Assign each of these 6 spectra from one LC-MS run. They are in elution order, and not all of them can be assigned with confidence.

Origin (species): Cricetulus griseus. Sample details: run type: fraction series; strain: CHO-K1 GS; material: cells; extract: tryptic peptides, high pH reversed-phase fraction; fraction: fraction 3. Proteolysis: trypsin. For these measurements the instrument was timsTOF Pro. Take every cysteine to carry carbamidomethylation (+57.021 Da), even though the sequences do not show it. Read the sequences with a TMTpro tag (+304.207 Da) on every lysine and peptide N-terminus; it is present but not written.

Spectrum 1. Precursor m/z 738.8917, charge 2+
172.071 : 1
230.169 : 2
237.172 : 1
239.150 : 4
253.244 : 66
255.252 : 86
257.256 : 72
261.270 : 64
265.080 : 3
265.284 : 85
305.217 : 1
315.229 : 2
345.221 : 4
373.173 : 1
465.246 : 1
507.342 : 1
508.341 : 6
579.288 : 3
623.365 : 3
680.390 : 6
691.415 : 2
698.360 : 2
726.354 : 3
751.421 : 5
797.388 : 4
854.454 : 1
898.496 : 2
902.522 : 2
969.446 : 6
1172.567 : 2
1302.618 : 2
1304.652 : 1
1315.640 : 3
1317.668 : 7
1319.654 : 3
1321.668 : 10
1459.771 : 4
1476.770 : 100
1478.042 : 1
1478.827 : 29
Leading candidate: CNFAGDGK
Certainty: 90%
Backbone bonds with an ion: 6 of 7
Peak annotations: 305.217 [whole tag]; 465.246 [b1]; 508.341 [y2]; 579.288 [b2]; 623.365 [y3]; 680.390 [y4]; 698.360 [a3]; 726.354 [b3]; 751.421 [y5]; 797.388 [b4]; 898.496 [y6]; 969.446 [b6]; 1476.770 [precursor]

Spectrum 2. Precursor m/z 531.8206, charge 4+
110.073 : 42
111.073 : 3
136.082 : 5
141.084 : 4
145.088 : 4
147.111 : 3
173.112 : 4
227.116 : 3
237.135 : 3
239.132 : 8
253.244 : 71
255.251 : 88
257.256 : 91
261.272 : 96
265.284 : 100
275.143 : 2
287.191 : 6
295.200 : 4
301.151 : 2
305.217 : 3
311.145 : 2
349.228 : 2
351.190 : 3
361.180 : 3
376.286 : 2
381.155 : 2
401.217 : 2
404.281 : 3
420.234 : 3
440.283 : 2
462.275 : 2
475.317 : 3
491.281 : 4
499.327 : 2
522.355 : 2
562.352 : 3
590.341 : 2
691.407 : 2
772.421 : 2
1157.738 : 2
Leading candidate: VASQLDKDHAK
Certainty: 90%
Backbone bonds with an ion: 4 of 10 | Organism: Cricetulus griseus
Peak annotations: 110.073 [imm(H)]; 305.217 [whole tag]; 376.286 [a1]; 404.281 [b1]; 475.317 [b2]; 522.355 [y2]; 562.352 [b3]

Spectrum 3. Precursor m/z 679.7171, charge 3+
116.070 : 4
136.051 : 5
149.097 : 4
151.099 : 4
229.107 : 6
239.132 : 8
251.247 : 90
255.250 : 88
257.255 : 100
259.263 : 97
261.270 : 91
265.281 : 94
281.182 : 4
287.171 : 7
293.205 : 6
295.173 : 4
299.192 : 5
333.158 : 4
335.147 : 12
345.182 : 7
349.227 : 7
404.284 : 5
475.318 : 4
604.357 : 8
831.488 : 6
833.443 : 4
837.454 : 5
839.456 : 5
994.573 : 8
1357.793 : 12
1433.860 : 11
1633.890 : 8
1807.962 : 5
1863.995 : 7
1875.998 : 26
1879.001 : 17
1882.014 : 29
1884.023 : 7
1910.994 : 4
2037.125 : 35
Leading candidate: VAELNPDKNCIR
Certainty: 90%
Backbone bonds with an ion: 5 of 11
Peak annotations: 404.284 [b1]; 475.318 [b2]; 604.357 [b3]; 831.488 [b5]; 994.573 [y5]; 1633.890 [y11]; 2037.125 [precursor]

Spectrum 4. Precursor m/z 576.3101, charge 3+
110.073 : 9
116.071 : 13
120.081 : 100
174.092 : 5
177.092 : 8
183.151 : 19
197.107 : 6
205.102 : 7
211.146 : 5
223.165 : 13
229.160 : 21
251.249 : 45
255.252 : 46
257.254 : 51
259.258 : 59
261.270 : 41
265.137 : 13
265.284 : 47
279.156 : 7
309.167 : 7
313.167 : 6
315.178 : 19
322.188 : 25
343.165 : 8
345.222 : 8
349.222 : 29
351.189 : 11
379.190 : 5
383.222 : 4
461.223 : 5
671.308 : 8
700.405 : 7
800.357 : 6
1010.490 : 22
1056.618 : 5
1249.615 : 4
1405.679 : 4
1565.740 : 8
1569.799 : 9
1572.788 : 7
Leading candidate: GAAGRPLEFSDFR
Certainty: 90%
Backbone bonds with an ion: 4 of 12
Peak annotations: 120.081 [imm(F)]; 322.188 [y2]; 671.308 [y5]; 700.405 [b5-NH3]; 800.357 [y6]; 1010.490 [y8]; 1056.618 [b8]

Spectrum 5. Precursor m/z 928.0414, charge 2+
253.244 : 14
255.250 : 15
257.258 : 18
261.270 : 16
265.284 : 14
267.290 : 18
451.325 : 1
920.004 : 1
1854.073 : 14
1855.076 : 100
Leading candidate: QQVEQLSSSLK
Certainty: 60%
Peak annotations: 451.325 [y1]; 1855.076 [precursor]

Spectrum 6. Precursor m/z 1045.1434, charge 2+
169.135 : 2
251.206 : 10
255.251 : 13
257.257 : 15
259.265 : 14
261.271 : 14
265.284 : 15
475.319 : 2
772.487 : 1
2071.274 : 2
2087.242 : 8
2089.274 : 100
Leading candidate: GLPVTPVLLSDELK
Certainty: 60%
Peak annotations: 475.319 [b2]; 772.487 [b5]; 2089.274 [precursor]